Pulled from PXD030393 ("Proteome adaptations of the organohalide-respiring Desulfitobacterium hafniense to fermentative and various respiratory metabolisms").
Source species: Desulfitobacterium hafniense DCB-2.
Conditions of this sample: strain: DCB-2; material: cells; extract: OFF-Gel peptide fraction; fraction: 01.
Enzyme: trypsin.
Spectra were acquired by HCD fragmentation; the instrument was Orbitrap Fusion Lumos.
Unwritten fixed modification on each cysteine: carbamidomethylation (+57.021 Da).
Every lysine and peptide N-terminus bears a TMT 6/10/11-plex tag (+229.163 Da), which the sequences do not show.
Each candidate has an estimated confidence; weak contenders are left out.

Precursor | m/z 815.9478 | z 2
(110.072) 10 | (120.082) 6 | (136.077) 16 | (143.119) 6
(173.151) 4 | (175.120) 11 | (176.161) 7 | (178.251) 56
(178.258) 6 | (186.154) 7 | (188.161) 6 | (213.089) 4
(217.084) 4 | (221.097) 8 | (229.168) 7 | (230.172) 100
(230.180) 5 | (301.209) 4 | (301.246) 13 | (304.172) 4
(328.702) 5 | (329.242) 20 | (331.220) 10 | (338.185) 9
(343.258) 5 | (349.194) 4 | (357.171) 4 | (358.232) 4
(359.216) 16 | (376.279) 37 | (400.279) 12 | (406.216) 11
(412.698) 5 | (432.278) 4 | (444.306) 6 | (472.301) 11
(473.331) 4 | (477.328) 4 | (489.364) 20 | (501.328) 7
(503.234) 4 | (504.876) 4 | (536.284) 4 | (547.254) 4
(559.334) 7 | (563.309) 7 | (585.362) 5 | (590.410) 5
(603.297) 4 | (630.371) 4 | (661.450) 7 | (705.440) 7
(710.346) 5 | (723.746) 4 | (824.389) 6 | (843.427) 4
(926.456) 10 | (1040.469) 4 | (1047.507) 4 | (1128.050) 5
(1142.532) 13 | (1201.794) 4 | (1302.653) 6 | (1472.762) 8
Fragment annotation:
376.279  y1 +K
489.364  y2 +L
705.440  y4 +TD
1302.653  y9
329.242  b1 +V
400.279  b2 +A
501.328  b3 +T
926.456  b6 +FM[Dioxidation]D
1142.532  b8 +TD
301.246  a1
473.331  a3
120.082  F immonium
230.172  cleaved tag
Sequence: VATFM[Dioxidation]DTDLK
Conf.: 90%
Lower-ranked matches: none
PTMs: dioxidation on M5; Error: +7.4 ppm